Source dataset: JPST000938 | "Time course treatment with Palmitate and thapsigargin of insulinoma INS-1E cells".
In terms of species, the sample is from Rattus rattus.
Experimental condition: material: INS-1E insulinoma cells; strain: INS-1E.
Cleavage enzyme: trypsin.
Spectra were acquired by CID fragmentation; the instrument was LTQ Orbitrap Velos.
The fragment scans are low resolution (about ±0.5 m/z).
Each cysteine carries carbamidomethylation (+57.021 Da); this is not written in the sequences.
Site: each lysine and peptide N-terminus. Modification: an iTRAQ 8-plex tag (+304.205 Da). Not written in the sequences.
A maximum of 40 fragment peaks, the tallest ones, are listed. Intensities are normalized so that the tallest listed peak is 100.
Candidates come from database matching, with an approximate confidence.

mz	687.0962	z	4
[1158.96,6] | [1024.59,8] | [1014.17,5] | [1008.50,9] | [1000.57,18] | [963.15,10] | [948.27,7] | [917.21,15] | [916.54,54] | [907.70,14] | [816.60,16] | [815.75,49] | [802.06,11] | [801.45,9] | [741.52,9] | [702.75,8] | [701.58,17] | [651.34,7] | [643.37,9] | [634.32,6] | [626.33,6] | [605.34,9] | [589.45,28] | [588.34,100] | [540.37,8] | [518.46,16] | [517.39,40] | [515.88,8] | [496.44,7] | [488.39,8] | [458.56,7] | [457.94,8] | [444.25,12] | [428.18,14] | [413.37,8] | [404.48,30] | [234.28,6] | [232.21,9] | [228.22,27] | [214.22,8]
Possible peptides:
1. VIAINVDDPDAANYHDISDVER 0.90
Modified residues: only the fixed ones
Molecular formula: C111[13C]7H185N32[15N]O42
Monoisotopic mass: 2744.3560 Da
Mass error: -0.1 ppm
Explained intensity: 61%
Source protein: inorganic diphosphatase (Ppa1, Q499R7)
Precursor neutral mass: 2744.356 Da
Peak labels: 404.48 (b1), 457.94 (b6++ or y12-H2O+++), 517.39 (b2), 588.34 (b3), 589.45 (b3 isotope), 605.34 (y5), 701.58 (b4), 702.75 (b4 isotope), 801.45 (y14++), 815.75 (b5), 816.60 (b5 isotope), 907.70 (y16-H2O++), 916.54 (y16++), 948.27 (b15-H2O++), 1014.17 (y18-H2O++)